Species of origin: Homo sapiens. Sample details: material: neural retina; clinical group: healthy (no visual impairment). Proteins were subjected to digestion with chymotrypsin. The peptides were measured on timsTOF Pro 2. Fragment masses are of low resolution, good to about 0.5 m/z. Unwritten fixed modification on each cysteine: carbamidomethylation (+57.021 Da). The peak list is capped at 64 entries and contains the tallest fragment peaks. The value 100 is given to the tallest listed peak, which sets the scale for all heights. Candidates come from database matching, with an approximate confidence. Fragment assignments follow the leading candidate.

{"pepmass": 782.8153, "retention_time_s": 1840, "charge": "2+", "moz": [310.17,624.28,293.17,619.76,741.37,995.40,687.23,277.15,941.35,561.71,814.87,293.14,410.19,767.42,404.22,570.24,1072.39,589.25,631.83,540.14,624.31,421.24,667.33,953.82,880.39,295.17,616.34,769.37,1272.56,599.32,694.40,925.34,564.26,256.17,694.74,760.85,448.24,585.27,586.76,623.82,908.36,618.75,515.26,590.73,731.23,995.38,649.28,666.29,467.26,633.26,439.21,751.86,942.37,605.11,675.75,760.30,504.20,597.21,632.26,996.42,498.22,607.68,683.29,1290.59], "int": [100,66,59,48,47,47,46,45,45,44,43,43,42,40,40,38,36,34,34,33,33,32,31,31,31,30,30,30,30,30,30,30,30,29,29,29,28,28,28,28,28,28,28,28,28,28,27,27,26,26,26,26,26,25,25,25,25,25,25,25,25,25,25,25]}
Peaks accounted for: {"277.15": "b2", "310.17": "y2", "439.21": "y3", "570.24": "y4", "624.28": "b5", "880.39": "b7", "941.35": "y7", "942.37": "y7 M+1", "995.40": "b8", "996.42": "b8 M+1"}
Candidate: FEEAFQQDMEQY (0.99)
PTMs: none; Elemental formula: C69H93N15O25S; Protein: Dysbindin (DTNBP1, Q96EV8); Precursor neutral mass: 1563.616 Da; Residues the ladder does not order: F1-E2, E3-F5, Q11-Y12